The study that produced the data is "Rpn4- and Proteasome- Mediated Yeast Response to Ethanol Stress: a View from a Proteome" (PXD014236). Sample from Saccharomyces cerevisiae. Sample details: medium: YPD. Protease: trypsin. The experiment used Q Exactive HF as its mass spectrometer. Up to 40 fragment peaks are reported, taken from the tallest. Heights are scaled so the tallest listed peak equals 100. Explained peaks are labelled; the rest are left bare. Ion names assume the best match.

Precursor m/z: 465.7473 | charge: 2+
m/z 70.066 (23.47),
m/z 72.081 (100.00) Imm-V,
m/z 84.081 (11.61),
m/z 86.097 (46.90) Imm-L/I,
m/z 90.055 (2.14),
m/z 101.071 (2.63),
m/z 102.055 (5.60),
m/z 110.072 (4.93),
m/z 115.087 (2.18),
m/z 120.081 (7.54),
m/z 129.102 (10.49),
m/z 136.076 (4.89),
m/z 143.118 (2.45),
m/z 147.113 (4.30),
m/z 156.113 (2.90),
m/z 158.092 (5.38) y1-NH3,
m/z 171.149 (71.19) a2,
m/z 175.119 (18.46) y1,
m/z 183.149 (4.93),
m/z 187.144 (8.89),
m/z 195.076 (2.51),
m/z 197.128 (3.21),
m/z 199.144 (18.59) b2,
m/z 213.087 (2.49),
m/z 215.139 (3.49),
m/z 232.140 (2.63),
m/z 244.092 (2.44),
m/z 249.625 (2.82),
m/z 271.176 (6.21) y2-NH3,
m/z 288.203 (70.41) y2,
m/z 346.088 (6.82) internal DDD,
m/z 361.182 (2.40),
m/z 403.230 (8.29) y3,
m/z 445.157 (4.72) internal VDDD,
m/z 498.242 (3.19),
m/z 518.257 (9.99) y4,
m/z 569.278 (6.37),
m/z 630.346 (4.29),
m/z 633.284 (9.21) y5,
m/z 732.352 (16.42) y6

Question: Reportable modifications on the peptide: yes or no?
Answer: No, none.

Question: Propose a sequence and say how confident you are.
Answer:
1) VVVDDDLR - almost certain

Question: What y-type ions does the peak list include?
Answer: y1, y2, y3, y4, y5 and y6.

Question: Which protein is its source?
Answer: Sedoheptulose 1,7-bisphosphatase (SHB17, P36136), residues 91 to 98.